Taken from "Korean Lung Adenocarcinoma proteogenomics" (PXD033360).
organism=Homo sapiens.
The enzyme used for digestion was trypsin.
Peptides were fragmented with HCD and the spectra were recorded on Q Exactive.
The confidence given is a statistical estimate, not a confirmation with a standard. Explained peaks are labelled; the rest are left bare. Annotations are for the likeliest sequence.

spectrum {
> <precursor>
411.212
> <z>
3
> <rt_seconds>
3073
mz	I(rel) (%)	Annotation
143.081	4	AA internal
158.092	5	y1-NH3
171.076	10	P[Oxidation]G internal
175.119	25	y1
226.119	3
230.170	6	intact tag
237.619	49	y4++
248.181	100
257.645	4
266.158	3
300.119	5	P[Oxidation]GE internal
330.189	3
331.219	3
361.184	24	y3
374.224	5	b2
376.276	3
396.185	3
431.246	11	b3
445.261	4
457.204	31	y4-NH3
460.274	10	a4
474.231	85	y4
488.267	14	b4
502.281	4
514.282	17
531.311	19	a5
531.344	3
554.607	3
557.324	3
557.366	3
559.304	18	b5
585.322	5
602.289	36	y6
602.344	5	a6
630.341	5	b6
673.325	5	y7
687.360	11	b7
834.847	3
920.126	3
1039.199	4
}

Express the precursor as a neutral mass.
1230.614 Da, where the mass equals 3 times (m/z − 1.00728).

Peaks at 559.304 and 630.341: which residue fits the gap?
Measured gap 71.037 versus residue mass 71.037: a match to alanine (A).

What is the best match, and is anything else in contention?
[TMT6plex]-GSGGAAGAP[Oxidation]GER
Assignment confidence: strong